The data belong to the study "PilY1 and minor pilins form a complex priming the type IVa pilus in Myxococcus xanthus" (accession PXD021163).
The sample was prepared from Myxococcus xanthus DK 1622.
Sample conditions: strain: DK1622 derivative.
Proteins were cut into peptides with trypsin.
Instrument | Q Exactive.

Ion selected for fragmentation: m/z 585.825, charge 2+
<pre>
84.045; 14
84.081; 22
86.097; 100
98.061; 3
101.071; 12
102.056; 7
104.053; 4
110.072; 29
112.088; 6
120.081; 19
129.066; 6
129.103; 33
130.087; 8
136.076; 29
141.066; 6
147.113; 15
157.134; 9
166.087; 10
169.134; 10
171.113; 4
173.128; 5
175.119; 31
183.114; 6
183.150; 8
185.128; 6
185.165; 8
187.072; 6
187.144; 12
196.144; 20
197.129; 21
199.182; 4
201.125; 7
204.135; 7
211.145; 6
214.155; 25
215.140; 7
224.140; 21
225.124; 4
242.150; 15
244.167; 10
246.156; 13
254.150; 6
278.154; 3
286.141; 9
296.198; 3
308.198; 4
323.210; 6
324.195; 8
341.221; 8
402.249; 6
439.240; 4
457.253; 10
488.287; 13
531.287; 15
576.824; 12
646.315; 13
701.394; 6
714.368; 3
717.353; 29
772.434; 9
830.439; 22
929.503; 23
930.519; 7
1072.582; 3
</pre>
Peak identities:
mz,ion
84.05,E-H2O immonium
86.10,L/I immonium
101.07,a1
102.06,E immonium
112.09,R-NH3 immonium
157.13,int LA-CO
175.12,y1
185.13,int LA
187.07,int AD
214.16,a2
224.14,b2-H2O
225.12,b2-NH3
242.15,b2
323.21,b3-H2O
324.20,b3-NH3
341.22,b3
402.25,y3
531.29,y4
576.82,precursor-H2O²⁺
646.32,y5
717.35,y6
830.44,y7
929.50,y8
Top candidate: QLVLADELNR 99%
Monoisotopic mass: 1169.6404 Da | Backbone bonds with an ion: 7 of 9 | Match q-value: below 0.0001 | Species: Myxococcus xanthus | Precursor neutral mass: 1169.635 Da | Residues whose order the peaks leave open: Q1-L2, L8-N9